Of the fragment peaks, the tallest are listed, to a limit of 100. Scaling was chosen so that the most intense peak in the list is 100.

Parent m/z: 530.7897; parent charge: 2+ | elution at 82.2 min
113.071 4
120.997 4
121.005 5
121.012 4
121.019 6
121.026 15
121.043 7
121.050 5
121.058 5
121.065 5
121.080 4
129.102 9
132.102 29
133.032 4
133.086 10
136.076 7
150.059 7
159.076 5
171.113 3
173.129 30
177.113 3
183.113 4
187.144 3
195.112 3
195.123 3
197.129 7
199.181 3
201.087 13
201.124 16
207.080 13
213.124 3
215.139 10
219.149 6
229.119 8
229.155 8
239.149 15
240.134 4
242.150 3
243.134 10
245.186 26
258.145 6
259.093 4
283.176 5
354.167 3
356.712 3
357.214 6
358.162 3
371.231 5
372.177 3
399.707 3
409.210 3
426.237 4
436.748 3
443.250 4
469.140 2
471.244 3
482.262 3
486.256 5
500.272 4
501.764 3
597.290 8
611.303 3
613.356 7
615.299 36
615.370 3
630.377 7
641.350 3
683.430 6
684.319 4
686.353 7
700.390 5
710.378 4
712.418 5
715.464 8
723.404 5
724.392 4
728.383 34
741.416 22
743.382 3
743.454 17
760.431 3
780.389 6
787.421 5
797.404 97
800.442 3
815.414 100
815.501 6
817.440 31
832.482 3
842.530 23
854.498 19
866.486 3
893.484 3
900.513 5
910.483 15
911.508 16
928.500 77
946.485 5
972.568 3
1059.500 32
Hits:
1) KELELQIGM (very likely)
PTMs: none | Chemical formula: C46H81N11O15S | Mass error: +1.3 ppm | Matched intensity: 9% | Source protein: RUN and FYVE domain-containing protein 1 (RUFY1, Q96T51) | Position in protein: 419-427 | Measured neutral mass: 1059.565 Da
Ions assigned: 150.059 (y_1 +M) | 207.080 (y_2 +G) | 258.145 (b_2 +KE) | 371.231 (b_3 +L) | 500.272 (b_4 +E) | 613.356 (b_5 +L) | 741.416 (b_6 +Q) | 854.498 (b_7 +I) | 240.134 (b_2-H2O) | 482.262 (b_4-H2O) | 723.404 (b_6-H2O) | 724.392 (b_6-NH3)
Probably co-isolated: KEVEEISLL/2 at m/z 530.30, with 132.102 (y_1) | 245.186 (y_2) | 357.214 (b_3) | 486.256 (b_4) | 615.299 (b_5) | 728.383 (b_6) | 815.414 (b_7) | 928.500 (b_8)

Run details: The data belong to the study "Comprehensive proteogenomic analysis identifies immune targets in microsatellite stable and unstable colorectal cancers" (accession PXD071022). Source organism: Homo sapiens. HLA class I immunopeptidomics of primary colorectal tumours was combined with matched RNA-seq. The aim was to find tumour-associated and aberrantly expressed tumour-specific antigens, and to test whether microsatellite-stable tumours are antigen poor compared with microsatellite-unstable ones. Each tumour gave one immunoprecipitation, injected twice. Recorded for this sample: material: primary tumor tissue (colon); clinical group: colorectal adenocarcinoma; extract: HLA class I peptides (W6/32 immunoprecipitation). Prep note: protease digestion skipped. The mass spectrometer was Orbitrap Ascend.